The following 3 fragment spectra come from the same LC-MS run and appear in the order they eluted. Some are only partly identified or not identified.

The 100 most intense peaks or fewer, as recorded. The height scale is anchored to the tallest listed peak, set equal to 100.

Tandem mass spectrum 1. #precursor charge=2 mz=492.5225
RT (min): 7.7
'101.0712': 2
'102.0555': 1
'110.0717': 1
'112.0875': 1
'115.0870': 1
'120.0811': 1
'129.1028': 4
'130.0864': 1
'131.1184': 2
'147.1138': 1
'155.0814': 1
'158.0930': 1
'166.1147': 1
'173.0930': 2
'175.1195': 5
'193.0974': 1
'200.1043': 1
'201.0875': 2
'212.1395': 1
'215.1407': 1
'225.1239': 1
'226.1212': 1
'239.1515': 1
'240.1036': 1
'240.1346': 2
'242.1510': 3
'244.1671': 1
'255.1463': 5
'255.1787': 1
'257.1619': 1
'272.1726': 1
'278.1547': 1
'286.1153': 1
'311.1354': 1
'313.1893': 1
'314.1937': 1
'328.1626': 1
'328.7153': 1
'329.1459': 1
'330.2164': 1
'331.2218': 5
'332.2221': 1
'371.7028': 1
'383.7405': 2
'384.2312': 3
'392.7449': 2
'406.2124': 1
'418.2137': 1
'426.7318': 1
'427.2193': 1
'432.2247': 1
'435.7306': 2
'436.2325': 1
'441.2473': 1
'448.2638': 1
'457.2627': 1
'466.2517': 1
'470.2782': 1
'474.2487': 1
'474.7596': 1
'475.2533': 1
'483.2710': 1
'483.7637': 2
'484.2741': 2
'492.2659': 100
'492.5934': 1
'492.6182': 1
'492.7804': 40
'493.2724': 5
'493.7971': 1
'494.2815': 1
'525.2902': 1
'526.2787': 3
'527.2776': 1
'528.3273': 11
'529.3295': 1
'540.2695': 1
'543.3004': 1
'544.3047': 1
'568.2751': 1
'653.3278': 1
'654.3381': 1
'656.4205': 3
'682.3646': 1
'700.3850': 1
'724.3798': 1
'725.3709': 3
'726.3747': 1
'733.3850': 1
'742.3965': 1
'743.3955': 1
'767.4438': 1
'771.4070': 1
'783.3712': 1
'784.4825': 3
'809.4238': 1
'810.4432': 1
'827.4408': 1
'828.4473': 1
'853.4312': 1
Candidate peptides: unidentified

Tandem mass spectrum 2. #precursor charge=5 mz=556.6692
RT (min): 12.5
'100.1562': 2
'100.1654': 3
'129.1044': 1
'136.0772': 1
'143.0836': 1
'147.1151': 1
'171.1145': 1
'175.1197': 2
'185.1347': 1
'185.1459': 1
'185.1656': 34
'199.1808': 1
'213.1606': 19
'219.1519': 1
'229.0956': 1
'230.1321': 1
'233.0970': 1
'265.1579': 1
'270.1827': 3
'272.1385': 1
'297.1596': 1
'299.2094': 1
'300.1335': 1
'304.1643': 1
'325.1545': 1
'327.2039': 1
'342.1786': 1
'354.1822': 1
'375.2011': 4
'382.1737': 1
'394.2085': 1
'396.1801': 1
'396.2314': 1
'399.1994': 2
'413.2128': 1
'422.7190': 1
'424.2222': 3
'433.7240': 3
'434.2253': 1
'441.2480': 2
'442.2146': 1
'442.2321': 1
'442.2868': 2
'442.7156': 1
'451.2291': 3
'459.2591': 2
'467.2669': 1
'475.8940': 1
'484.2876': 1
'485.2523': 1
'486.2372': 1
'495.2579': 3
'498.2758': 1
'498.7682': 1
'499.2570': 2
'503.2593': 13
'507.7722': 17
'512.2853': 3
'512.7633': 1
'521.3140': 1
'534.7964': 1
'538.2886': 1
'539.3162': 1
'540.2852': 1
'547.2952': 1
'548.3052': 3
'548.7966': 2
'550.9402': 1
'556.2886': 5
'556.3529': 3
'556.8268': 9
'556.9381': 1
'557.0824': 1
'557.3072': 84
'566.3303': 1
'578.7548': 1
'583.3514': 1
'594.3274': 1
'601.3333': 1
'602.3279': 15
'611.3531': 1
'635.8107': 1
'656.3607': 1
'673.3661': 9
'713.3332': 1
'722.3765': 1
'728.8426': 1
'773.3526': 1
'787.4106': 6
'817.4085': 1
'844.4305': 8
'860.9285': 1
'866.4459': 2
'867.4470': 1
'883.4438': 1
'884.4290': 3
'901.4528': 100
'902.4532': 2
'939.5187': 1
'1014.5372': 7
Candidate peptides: unknown
A peptide near this m/z would explain some peaks: VLGGNAVQAER, charge 2, m/z 557.31; its peaks: 175.1197 (y(1)), 213.1606 (b(2)), 270.1827 (b(3)), 304.1643 (y(2)), 327.2039 (b(4)), 375.2011 (y(3)), 441.2480 (b(5)), 503.2593 (y(4)), 512.2853 (b(6)), 602.3279 (y(5)), 611.3531 (b(7)), 673.3661 (y(6)), 787.4106 (y(7)), 844.4305 (y(8)), 901.4528 (y(9)), 1014.5372 (y(10))

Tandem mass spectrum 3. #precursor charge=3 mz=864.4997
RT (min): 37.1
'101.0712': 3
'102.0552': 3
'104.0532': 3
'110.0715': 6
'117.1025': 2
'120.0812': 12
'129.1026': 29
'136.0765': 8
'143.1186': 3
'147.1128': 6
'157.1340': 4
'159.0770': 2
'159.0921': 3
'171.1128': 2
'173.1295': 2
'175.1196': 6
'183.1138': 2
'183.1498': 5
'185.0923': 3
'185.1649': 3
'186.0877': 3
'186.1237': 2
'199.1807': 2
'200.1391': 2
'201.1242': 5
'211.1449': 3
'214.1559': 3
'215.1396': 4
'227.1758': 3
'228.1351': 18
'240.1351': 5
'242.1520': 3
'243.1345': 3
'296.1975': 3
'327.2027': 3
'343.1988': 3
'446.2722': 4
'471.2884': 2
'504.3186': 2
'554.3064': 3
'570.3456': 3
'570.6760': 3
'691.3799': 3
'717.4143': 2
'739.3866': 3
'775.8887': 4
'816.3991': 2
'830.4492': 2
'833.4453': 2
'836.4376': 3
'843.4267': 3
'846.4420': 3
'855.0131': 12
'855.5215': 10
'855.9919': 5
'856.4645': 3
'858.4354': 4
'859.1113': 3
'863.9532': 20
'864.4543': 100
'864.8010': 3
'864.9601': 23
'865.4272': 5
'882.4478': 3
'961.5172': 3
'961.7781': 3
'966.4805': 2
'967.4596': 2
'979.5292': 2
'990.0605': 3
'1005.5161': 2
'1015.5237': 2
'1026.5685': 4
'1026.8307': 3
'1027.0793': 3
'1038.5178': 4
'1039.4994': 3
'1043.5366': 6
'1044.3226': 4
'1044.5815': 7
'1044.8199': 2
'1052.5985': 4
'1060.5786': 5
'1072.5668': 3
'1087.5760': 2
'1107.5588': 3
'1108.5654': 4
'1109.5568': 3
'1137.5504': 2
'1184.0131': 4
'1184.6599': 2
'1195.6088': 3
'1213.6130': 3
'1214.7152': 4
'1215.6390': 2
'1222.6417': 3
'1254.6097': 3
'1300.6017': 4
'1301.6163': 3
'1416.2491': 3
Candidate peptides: no peptide assigned

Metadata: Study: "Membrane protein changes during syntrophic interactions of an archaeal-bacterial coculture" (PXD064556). Organisms in this study: Nitratidesulfovibrio vulgaris str. Hildenborough and Methanococcus maripaludis S2. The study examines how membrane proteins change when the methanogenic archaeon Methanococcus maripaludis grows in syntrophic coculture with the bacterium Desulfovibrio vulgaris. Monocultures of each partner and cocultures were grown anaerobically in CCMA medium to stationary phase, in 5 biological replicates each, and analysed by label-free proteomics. Sample details: material: whole cells; medium: CCMA medium, anaerobic, 37 °C; time: stationary phase. Proteins were cut into peptides with trypsin. Instrument = Orbitrap Exploris 480; fragmentation = HCD.